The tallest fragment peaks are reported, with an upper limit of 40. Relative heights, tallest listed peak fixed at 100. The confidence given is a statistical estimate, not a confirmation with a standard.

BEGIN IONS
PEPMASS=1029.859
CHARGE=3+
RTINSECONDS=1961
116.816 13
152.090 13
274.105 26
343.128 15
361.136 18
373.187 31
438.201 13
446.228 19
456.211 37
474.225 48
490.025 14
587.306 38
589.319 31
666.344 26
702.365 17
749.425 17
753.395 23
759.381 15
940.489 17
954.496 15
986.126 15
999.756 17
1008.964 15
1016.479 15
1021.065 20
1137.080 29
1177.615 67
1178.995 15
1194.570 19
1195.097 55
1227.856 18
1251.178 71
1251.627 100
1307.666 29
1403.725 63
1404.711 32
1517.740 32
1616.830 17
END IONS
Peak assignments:
| m/z | ion |
|---|---|
| 274.105 | b(3) |
| 343.128 | b(4)-H2O |
| 361.136 | b(4) |
| 438.201 | int. NPEP |
| 446.228 | a(5) |
| 456.211 | b(5)-H2O |
| 474.225 | b(5) |
| 587.306 | b(6) |
| 589.319 | y(10)(2+) |
| 702.365 | y(12)(2+) |
| 753.395 | y(6) |
| 759.381 | y(13)(2+) |
| 1137.080 | y(21)(2+) |
| 1177.615 | y(10) |
| 1194.570 | y(22)(2+) |
| 1307.666 | y(24)(2+) |
| 1403.725 | y(12) |
| 1517.740 | y(13) |
| 1616.830 | y(14) |
Proposed peptide: TGDSLILDGNSGEVIVNPEPDVLGTYREK [fairly high]
Mods: none; Elemental formula: C133H215N35O49; Theoretical neutral mass: 3086.5408 Da; Cleavages seen: 11 of 28; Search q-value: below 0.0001; Residues whose order the peaks leave open: T1-D3, G9-I15, P18-E19, P20-L23, G24-K29

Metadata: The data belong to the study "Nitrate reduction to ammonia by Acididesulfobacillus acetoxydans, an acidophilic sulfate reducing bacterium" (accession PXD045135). organism=Acididesulfobacillus acetoxydans. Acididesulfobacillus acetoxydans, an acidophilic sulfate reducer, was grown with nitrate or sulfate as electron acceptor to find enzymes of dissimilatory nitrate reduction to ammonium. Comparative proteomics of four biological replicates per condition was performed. Sample conditions: strain: DSM 29876; material: cells; medium: anoxic basal medium with glycerol and yeast extract; time: mid-exponential phase; treatment: sulfate as electron acceptor (20 mM sulfate). The proteins were cleaved with trypsin. Data were collected with HCD fragmentation on Orbitrap Exploris 480.